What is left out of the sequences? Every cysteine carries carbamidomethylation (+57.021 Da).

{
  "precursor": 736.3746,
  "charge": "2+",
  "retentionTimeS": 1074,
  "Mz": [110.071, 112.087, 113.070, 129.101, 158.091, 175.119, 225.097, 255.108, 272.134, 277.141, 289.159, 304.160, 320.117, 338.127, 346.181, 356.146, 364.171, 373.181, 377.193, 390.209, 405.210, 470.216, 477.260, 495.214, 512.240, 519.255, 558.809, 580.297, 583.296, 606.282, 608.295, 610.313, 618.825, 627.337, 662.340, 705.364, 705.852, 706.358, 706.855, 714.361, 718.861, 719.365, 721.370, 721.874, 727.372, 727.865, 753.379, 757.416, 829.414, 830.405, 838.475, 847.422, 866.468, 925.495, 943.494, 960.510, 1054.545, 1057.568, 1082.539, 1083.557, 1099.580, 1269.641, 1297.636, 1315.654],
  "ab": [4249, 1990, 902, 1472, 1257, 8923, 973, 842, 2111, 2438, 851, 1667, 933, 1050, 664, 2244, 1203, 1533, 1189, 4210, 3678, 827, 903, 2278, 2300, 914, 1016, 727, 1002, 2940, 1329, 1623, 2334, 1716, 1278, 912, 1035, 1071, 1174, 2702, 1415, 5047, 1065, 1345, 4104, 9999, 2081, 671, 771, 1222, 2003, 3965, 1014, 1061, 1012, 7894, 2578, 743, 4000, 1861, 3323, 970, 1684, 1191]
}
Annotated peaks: 175.119 -> y1, 289.159 -> y2, 390.209 -> y3, 519.255 -> y4, 606.282 -> y5, 719.365 -> y6, 847.422 -> y7, 960.510 -> y8, 558.809 -> y9++, 627.337 -> y10++, 512.240 -> b4, 753.379 -> b6, 377.193 -> b6++, 866.468 -> b7, 477.260 -> b8++, 1082.539 -> b9, 1297.636 -> b11, 158.091 -> y1-NH3, 272.134 -> y2-NH3, 373.181 -> y3-NH3, 829.414 -> y7-H2O, 830.405 -> y7-NH3, 943.494 -> y8-NH3, 1099.580 -> y9-NH3, 618.825 -> y10-NH3++, 662.340 -> y11-NH3++, 338.127 -> b3-H2O, 495.214 -> b4-NH3, 608.295 -> b5-NH3, 583.296 -> b10-H2O++, 838.475 -> a7, 1054.545 -> a9, 1269.641 -> a11, 727.372 -> parent-H2O++, 727.865 -> parent-NH3++, 225.097 -> int(SH), 110.071 -> imm(H), 112.087 -> imm(R-NH3)
Peptide call: MSHRLQLSETNR
Conf.: confident
Competing matches: none
Mods: none; Monoisotopic mass: 1470.7361 Da; Bond coverage: 10 of 11; Neutral mass: 1470.735 Da

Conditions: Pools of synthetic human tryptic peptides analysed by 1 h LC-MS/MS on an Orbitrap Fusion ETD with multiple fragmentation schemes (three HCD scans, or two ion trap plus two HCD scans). Sample conditions: run type: standard. Fragmented by HCD. The peptides are synthetic standards.